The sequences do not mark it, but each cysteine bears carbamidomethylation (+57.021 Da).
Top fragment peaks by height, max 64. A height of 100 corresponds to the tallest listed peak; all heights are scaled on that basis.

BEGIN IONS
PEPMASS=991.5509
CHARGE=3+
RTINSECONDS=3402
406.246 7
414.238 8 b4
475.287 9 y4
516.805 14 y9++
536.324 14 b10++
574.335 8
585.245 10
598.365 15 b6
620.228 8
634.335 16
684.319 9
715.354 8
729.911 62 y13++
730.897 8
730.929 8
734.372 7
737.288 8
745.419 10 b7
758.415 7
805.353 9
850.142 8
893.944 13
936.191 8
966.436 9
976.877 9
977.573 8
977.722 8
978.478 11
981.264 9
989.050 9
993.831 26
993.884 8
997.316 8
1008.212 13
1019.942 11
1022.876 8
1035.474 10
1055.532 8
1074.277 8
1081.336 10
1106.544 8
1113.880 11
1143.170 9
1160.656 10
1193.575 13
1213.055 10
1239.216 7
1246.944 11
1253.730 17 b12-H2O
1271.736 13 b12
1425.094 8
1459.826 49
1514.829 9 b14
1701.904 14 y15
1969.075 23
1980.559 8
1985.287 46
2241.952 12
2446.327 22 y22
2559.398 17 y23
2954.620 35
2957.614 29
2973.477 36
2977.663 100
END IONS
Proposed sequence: KGDILAFNIVSIQDPLTDKNTITNTLK
Reliability: strong, 90%
Modified residues: none
Molecular formula: C132H222N34O43
Backbone bonds with an ion: 9 of 26
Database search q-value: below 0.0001
Order not fixed by the main ion series: K1-I4, N8-V10, S11-I12, Q13-D14, P15-D18, K19-T23, N24-K27

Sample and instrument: Biological source: Chryseobacterium nematophagum. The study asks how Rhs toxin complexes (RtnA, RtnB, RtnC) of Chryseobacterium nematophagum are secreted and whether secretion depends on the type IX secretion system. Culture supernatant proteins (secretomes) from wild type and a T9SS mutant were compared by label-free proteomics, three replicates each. The sample: material: culture supernatant (secreted proteins); genotype: wild type; time: overnight culture; extract: TCA precipitation. Proteolysis: trypsin. Data were collected on timsTOF HT.